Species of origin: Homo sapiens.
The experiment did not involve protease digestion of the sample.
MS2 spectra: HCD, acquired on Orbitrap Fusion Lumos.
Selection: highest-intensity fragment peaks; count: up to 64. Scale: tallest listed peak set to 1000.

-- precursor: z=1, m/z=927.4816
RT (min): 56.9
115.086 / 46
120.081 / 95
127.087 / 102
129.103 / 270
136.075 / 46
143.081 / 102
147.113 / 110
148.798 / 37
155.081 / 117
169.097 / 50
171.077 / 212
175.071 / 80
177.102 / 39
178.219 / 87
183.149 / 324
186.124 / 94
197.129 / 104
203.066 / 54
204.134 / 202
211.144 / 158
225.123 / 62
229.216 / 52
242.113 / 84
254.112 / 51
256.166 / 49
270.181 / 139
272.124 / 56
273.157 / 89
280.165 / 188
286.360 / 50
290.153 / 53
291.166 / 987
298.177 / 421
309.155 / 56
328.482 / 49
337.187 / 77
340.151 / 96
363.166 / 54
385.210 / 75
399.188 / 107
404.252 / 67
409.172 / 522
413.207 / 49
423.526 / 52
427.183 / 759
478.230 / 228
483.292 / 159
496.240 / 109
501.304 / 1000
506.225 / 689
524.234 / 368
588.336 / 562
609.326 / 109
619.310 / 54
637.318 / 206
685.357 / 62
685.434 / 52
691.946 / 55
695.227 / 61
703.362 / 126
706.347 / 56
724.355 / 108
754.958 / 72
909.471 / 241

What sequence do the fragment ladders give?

Precursor m/z 927.4816 at 1+ works out to 926.474 Da neutral mass.

Reading the y ions from the C-terminus, with water plus a proton (19.018) as the start:
y1 147.113: +128.095 = K
y2 204.134: +57.021 = G
y3 291.166: +87.032 = S
y4 404.252: +113.086 = L/I
y5 501.304: +97.052 = P
y6 588.336: +87.032 = S
y7 703.362: +115.026 = D
Last y ion to MH+: 224.12 = residues left unassigned

The b series is read from the N-terminus and starts from a proton (1.007):
b 225.123: +224.116 = residues left unassigned
b 340.151: +115.028 = D
b 427.183: +87.032 = S
b 524.234: +97.051 = P
b 637.318: +113.084 = L/I
b 724.355: +87.037 = S
Delta (MH+ - H2O - last b): 185.12 = perhaps G + K (order unknown)

Combined: (224.116 Da)DSPLSGK. These steps give only the mass of each gap. Mass does not tell L from I, so L stands for either.

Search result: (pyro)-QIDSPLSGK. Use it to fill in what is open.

(pyro)-QI accounts for the 224.116 gap (calc. 224.116).
Total: 926.471 Da calculated, 926.474 Da from the precursor.

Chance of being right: 99%
Fragment assignments: {"y1-H2O": 129.103, "y1": 147.113, "DS-CO internal": 175.071, "PL-CO internal": 183.149, "y2-H2O": 186.124, "a2": 197.129, "DS internal": 203.066, "y2": 204.134, "PL internal": 211.144, "b2": 225.123, "y3-H2O": 273.157, "SPL-H2O internal": 280.165, "y3": 291.166, "SPL internal": 298.177, "b3": 340.151, "SPLS internal": 385.210, "a4": 399.188, "y4": 404.252, "b4-H2O": 409.172, "b4": 427.183, "y5-H2O": 483.292, "a5": 496.240, "y5": 501.304, "b5-H2O": 506.225, "b5": 524.234, "y6": 588.336, "a6": 609.326, "b6-H2O": 619.310, "b6": 637.318, "y7-H2O": 685.357, "y7": 703.362, "b7-H2O": 706.347, "b7": 724.355, "parent-H2O": 909.471}